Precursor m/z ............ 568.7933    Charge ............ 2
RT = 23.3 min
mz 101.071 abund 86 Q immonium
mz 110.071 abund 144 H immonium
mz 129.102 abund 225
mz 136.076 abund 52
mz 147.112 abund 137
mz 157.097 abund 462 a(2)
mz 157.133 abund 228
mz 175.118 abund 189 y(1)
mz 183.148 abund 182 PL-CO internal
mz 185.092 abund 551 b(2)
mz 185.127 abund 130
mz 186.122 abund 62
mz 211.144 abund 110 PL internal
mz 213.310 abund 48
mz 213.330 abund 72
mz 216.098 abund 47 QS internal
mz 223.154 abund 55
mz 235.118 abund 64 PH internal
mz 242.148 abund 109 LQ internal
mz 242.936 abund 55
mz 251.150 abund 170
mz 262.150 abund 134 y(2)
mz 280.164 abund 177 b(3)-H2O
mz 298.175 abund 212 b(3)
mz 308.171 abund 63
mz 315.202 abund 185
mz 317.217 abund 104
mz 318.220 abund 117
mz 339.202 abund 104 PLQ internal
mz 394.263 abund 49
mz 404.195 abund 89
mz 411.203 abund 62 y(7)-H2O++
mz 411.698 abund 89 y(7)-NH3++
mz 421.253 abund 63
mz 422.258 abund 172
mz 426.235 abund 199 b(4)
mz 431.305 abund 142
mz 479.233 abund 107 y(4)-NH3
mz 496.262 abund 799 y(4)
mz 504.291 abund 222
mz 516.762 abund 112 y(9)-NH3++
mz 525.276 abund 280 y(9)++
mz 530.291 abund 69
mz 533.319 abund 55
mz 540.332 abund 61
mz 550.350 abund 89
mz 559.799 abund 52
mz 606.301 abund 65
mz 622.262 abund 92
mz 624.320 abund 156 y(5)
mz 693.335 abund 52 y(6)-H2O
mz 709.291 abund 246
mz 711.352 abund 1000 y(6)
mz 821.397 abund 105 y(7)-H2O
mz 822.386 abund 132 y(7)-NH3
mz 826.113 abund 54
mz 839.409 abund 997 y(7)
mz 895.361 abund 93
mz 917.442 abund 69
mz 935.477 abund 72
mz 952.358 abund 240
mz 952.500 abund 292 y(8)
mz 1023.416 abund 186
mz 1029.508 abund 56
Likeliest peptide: SPLQSQPHSR
Confidence: very strong
PTMs: none
Formula: C47H77N17O16
Mass error: -1.2 ppm
Intensity explained: 64%
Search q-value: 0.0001
Protein: Ena/VASP-like protein (Evl, P70429)
Neutral mass: 1135.572 Da

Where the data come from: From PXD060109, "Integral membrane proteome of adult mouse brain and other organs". The origin of the sample is Mus musculus. The sample: genotype: wild type; material: spleen; extract: integral membrane fraction (carbonate-extracted); time: adult. Peptides were generated by digestion with trypsin.